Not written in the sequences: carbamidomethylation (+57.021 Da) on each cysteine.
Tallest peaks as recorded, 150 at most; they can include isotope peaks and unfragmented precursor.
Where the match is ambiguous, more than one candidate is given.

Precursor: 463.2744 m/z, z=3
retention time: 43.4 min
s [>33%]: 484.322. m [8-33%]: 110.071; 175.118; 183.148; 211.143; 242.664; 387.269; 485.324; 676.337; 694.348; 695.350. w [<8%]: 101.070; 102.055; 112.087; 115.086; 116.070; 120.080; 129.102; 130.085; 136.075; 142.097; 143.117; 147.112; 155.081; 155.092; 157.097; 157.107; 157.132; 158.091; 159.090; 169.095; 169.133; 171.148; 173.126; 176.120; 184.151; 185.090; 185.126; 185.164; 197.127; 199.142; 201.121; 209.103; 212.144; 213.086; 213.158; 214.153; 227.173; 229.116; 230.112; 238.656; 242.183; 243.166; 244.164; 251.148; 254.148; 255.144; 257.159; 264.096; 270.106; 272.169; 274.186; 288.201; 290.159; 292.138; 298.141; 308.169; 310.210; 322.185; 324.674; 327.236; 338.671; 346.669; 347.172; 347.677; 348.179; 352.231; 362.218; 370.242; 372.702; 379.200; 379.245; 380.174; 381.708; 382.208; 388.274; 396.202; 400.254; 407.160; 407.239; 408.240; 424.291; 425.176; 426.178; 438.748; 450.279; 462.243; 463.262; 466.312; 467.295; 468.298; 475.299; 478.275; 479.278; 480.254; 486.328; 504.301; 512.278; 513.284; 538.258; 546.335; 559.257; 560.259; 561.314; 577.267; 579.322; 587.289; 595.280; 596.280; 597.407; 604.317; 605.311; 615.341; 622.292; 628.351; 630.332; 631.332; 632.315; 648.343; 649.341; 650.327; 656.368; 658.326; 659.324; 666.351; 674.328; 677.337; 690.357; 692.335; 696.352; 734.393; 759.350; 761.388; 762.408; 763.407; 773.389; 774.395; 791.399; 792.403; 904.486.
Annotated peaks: [(110.071, "H immonium"), (112.087, "R-NH3 immonium"), (129.102, "a2"), (157.097, "b2"), (157.107, "y1-H2O"), (158.091, "y1-NH3"), (175.118, "y1"), (176.120, "y1 M+1"), (183.148, "internal-PL-CO"), (184.151, "internal-PL-CO M+1"), (185.090, "internal-DP-CO"), (185.164, "internal-LV-CO"), (209.103, "internal-HA"), (211.143, "internal-PL"), (212.144, "internal-PL M+1"), (213.086, "internal-DP"), (213.158, "internal-LV"), (242.183, "a3"), (242.664, "y4^2"), (243.166, "y4^2 M+1"), (251.148, "internal-LH"), (257.159, "y2-NH3"), (274.186, "y2"), (308.169, "internal-GLH"), (310.210, "internal-PLV"), (322.185, "internal-LHA"), (338.671, "b7-H2O^2"), (347.677, "b7^2"), (348.179, "b7^2 M+1"), (370.242, "y3-NH3"), (379.245, "a4"), (387.269, "y3"), (388.274, "y3 M+1"), (396.202, "b8^2"), (407.239, "b4"), (408.240, "b4 M+1"), (425.176, "internal-HATD"), (426.178, "internal-HATD M+1"), (450.279, "a5"), (466.312, "y4-H2O"), (467.295, "y4-NH3"), (468.298, "y4-NH3 M+1"), (478.275, "b5"), (479.278, "b5 M+1"), (484.322, "y4"), (485.324, "y4 M+1"), (486.328, "y4 M+2"), (561.314, "b6-H2O"), (579.322, "b6"), (597.407, "y5"), (666.351, "a7"), (676.337, "b7-H2O"), (677.337, "b7-H2O M+1"), (694.348, "b7"), (695.350, "b7 M+1"), (696.352, "b7 M+2"), (763.407, "a8"), (773.389, "b8-H2O"), (774.395, "b8-H2O M+1"), (791.399, "b8"), (792.403, "b8 M+1"), (904.486, "b9")]
Ranking:
1. VGLHATDPLPLVR [99%]
Modifications: none
Elemental formula: C63H106N18O17
Theoretical neutral mass: 1386.7983 Da
Precursor error: +2.2 ppm
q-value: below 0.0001
From protein: TNase-like domain-containing protein (PHATRDRAFT_50440, B7GE46)
Protein positions: 192-204
Neutral mass: 1386.801 Da
Stretches of unproven order: V1-G2, L3-H4

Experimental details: Sample organism: Phaeodactylum tricornutum. Sample details: material: cells. Proteolysis: trypsin. Instrument used: Q Exactive Plus.